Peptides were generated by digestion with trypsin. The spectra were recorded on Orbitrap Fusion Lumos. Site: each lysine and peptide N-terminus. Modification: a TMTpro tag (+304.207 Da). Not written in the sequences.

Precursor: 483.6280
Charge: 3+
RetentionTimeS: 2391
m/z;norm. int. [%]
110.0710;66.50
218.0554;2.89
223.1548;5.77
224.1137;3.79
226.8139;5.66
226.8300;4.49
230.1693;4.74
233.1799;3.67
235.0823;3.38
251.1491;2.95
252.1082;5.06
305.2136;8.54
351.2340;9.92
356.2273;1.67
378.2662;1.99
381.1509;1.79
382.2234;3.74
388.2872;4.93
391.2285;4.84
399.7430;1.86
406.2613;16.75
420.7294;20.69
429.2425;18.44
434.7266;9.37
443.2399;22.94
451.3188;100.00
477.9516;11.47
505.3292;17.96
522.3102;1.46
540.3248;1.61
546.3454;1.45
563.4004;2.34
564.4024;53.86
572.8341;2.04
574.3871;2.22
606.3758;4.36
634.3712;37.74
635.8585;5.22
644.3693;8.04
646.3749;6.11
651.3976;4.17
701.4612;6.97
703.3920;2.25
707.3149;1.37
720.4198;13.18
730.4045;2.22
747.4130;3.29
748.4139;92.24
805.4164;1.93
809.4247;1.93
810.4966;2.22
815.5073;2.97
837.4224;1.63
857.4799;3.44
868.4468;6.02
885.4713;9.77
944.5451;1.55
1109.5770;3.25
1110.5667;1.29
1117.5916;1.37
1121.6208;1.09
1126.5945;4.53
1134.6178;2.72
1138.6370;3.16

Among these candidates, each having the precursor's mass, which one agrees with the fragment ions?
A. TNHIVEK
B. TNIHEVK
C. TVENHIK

C, TVENHIK. In terms of matched b and y ions, the counts are 3 for A, 3 for B and 13 for C.

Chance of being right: 99%
Annotation:
y1	451.3188
y2	564.4024
y3	701.4612
y3++	351.2340
y4	815.5073
y5	944.5451
y6++	522.3102
b1	406.2613
b2	505.3292
b3	634.3712
b4	748.4139
b5	885.4713
b5++	443.2399
y4-NH3++	399.7430
b4-H2O	730.4045
b5-NH3	868.4468
b5-NH3++	434.7266
a1	378.2662
a3	606.3758
a4	720.4198
a5	857.4799
parent-NH3+++	477.9516
int. HI-CO	223.1548
int. NH-CO	224.1137
int. HI	251.1491
int. NH	252.1082
int. ENH	381.1509
imm. H	110.0710
intact tag	305.2136